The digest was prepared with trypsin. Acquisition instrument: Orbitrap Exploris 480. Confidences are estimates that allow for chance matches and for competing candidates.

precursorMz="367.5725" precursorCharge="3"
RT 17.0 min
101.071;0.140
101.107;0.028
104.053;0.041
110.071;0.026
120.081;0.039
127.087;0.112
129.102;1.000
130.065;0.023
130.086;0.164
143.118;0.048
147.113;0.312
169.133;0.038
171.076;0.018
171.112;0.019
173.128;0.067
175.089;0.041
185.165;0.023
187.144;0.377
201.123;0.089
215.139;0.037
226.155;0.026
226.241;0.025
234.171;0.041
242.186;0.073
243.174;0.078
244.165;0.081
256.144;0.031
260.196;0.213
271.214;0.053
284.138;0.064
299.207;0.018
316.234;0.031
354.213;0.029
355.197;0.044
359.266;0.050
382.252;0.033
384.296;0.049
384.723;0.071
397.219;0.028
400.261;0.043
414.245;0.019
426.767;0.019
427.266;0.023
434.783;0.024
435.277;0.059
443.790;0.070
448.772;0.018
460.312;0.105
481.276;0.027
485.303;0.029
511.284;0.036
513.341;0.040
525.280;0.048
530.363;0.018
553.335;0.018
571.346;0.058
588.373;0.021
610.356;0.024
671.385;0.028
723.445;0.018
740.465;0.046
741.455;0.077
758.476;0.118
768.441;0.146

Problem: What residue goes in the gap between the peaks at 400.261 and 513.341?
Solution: The gap comes to 113.080. The residue that fits is leucine or isoleucine (L/I), residue mass 113.084.

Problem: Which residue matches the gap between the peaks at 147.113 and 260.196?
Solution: For a gap of 113.083, the match is leucine or isoleucine (L/I), with residue mass 113.084.

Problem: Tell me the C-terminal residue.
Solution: It is lysine (K).

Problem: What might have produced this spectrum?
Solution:
1) TLKGLQTVLK	99%

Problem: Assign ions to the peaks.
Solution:
| m/z | ion |
|---|---|
| 147.113 | y1 |
| 260.196 | y2 |
| 359.266 | y3 |
| 460.312 | y4 |
| 588.373 | y5 |
| 758.476 | y7 |
| 443.790 | y8++ |
| 215.139 | b2 |
| 400.261 | b4 |
| 513.341 | b5 |
| 129.102 | y1-H2O |
| 130.086 | y1-NH3 |
| 242.186 | y2-H2O |
| 243.174 | y2-NH3 |
| 571.346 | y5-NH3 |
| 740.465 | y7-H2O |
| 741.455 | y7-NH3 |
| 434.783 | y8-H2O++ |
| 435.277 | y8-NH3++ |
| 187.144 | a2 |
| 299.207 | internal LKG |
| 427.266 | internal KGLQ |
| 101.071 | imm Q |
| 101.107 | imm K |

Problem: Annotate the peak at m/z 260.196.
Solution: Peak at m/z 260.196, assigned y2: the last 2 residues (LK), charge 1+.

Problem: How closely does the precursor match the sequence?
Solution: m/z calculated: 367.5728. Resulting error: -0.7 ppm.

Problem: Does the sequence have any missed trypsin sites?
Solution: 1, after K3.

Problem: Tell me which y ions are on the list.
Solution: y1, y2, y3, y4, y5, y7 and y8.